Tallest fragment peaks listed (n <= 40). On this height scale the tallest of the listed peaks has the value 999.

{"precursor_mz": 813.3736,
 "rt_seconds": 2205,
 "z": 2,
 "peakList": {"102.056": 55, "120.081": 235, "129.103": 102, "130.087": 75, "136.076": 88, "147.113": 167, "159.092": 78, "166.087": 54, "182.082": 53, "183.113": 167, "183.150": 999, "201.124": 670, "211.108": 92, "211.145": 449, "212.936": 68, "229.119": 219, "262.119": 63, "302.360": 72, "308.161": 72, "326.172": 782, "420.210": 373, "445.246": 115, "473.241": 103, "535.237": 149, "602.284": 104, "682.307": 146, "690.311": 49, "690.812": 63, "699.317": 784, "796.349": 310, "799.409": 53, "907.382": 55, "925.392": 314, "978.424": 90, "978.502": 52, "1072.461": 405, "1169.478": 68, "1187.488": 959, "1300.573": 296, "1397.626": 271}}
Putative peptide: EVPLDFENFDGSEK
Estimated probability: 99%
Also possible: none
PTMs: none
Molecular formula: C72H104N16O27
Monoisotopic mass: 1624.7257 Da
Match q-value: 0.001
Observed mass: 1624.733 Da
Fragment ions: 183.150 is int. PL-CO; 1187.488 is y10; 699.317 is y12++; 326.172 is b3; 201.124 is a2; 211.145 is int. PL; 1072.461 is y9; 420.210 is y4; 925.392 is y8; 796.349 is y7; 1300.573 is y11; 1397.626 is y12; 120.081 is imm. F; 229.119 is b2; 147.113 is y1; 535.237 is y5; 682.307 is y6; 602.284 is int. PLDFE; 473.241 is int. PLDF; 129.103 is y1-H2O; 211.108 is b2-H2O; 130.087 is y1-NH3; 308.161 is b3-H2O; 1169.478 is y10-H2O; 690.812 is y12-H2O++ isotope; 262.119 is int. NF; 907.382 is y8-H2O; 102.056 is a1; 690.311 is y12-H2O++

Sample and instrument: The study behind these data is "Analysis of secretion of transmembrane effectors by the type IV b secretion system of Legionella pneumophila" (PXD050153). The sample originates from Legionella pneumophila. Proteins were digested with trypsin. Acquisition: HCD on Q Exactive.